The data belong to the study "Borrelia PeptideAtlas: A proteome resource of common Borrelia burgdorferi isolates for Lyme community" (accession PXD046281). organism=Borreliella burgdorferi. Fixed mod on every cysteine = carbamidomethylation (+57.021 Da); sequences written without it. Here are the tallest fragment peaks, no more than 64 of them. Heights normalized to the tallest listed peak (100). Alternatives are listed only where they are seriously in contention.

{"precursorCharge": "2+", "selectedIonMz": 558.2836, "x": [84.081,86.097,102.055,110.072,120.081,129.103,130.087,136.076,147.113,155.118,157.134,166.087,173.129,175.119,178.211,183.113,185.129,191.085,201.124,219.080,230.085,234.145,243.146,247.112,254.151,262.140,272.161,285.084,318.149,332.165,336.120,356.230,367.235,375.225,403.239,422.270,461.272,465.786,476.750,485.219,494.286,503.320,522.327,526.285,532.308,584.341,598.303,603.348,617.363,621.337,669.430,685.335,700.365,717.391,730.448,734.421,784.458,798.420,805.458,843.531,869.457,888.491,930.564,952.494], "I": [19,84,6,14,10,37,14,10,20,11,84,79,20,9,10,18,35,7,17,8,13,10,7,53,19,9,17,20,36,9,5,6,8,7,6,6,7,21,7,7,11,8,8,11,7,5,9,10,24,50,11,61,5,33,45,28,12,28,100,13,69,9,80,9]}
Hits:
- VM[Oxidation]AISLYM[Oxidation]R (very high)
Modified residues: oxidation on M2 and oxidation on M8 | Formula: C48H82N12O14S2 | Monoisotopic mass: 1114.5515 Da | Precursor error: +1.0 ppm | Matched intensity: 44% | Cleavages seen: 6 of 8 | Observed mass: 1114.553 Da | Stretches of unproven order: V1-M2, Y7-M8
Peak labels: 805.458 y7-CH4SO; 86.097 Imm-L/I; 869.457 y7; 685.335 y5; 247.112 b2; 621.337 y5-CH4SO; 318.149 b3; 734.421 y6-CH4SO; 798.420 y6; 254.151 b3-CH4SO; 183.113 b2-CH4SO; 272.161 int AIS; 526.285 prec-CH4SO(2+); 136.076 Imm-Y; 952.494 y8-CH4SO; 598.303 y4; 332.165 int M[Oxidation]AI; 175.119 y1; 367.235 b4-CH4SO; 485.219 y3